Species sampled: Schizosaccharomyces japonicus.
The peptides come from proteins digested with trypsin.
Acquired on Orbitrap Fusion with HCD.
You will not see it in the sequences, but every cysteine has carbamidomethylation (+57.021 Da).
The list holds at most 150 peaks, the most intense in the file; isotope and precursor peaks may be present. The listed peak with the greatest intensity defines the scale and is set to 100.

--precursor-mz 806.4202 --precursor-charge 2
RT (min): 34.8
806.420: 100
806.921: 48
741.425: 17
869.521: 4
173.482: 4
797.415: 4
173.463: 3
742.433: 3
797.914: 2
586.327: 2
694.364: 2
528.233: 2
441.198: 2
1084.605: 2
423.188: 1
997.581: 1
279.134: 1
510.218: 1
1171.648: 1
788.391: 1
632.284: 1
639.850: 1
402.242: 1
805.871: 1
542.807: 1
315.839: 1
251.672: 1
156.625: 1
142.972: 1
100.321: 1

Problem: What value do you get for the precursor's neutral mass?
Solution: 1610.826 Da, where the mass equals 2 times (m/z − 1.00728).

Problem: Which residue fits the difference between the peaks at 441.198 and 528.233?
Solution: Difference 87.035, in line with serine (S) (residue mass 87.032).

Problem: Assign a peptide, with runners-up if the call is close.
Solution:
1. [-17.0265]-QISESSQKPLENLR, very high, 99%

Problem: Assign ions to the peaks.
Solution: 402.242 y3 | 741.425 y6 | 869.521 y7 | 997.581 y8 | 1084.605 y9 | 542.807 y9^2 | 1171.648 y10 | 586.327 y10^2 | 694.364 y12^2 | 441.198 b4 | 528.233 b5 | 423.188 b4-18 | 510.218 b5-18 | 797.415 precursor-18^2 | 806.420 precursor^2 | 742.433 y6 iso1 | 797.914 precursor-18^2 iso1 | 806.921 precursor^2 iso1